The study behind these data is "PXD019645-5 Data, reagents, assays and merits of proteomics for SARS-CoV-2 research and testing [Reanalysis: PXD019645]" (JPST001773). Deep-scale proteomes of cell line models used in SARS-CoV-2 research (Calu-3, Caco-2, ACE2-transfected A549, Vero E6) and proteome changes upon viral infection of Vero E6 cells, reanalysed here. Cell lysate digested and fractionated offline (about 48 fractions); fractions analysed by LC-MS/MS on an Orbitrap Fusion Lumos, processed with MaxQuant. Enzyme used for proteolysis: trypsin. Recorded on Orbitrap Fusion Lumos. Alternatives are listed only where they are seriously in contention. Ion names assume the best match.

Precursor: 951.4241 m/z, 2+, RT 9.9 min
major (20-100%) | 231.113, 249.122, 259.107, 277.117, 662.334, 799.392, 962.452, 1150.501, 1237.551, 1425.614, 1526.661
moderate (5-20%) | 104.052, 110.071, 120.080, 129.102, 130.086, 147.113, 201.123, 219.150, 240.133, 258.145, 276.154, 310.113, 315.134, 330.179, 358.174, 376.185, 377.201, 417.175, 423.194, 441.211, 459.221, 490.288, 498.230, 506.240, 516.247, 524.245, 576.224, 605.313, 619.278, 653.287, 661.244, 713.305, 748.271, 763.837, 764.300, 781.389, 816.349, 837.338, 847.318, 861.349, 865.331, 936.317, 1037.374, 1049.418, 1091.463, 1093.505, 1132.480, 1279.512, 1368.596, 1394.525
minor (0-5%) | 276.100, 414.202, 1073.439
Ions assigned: {"249.12": "a2", "277.12": "b2", "799.39": "y7", "1237.55": "y11", "662.33": "y6", "1425.61": "y13", "1150.50": "y10", "962.45": "y8", "1526.66": "y14", "259.11": "b2-H2O", "258.15": "y2-H2O", "201.12": "int. VT", "377.20": "y3", "147.11": "y1", "516.25": "b5-H2O", "490.29": "y4", "1368.60": "y12", "120.08": "immonium F", "763.84": "y14^2+", "276.15": "y2", "619.28": "y11^2+", "376.19": "b3", "358.17": "b3-H2O", "459.22": "b4-H2O", "129.10": "y1-H2O", "310.11": "int. HGD", "1093.51": "y9", "110.07": "immonium H", "130.09": "y1-NH3", "781.39": "y7-H2O", "605.31": "y5", "713.31": "y13^2+", "104.05": "immonium M", "1394.53": "b13-H2O", "1279.51": "b12-H2O", "276.10": "int. GMS"}
Candidate: EFVTGMSGMYHGDLTEK [99%]
Calculated mass: 1900.8335 Da; Error: +0.1 ppm; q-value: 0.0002; Order not shown by the fragments: E1-F2